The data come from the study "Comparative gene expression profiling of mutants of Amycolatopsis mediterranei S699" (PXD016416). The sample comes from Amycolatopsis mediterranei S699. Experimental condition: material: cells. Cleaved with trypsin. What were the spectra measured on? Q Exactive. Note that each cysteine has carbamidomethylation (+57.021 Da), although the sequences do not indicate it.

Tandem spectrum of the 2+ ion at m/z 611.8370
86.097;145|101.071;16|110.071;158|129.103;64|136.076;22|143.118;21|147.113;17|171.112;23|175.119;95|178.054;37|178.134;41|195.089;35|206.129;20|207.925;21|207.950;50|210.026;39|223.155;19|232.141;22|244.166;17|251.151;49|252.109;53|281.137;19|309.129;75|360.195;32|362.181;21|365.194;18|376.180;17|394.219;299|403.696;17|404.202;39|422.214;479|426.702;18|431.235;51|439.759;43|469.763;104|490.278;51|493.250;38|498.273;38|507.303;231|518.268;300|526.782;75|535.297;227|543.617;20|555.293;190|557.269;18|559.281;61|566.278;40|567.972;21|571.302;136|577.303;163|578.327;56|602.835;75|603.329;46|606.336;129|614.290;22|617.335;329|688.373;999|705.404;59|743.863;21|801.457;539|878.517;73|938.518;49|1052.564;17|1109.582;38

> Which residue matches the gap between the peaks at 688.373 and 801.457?
The match is leucine or isoleucine (L/I): gap 113.084, residue mass 113.084.

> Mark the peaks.
imm. L/I 86.097
imm. Q 101.071
imm. H 110.071
a2 143.118
b2 171.112
y1 175.119
int GH 195.089
int HI-CO 223.155
y2 232.141
int HI 251.151
int GGH 252.109
int GGGH 309.129
y3 360.195
int GGHI 365.194
a5 394.219
b5-H2O 404.202
b5 422.214
y4 431.235
y9++ 469.763
y10++ 498.273
a6 507.303
y5 518.268
y11++ 526.782
b6 535.297
y12++ 555.293
precursor-H2O++ 602.835
b7 606.336
y6 617.335
y7 688.373
b8 705.404
y8 801.457
y9 938.518
y11 1052.564
y12 1109.582

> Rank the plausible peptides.
LGGGHIAVSAQGR [very strong, 99%]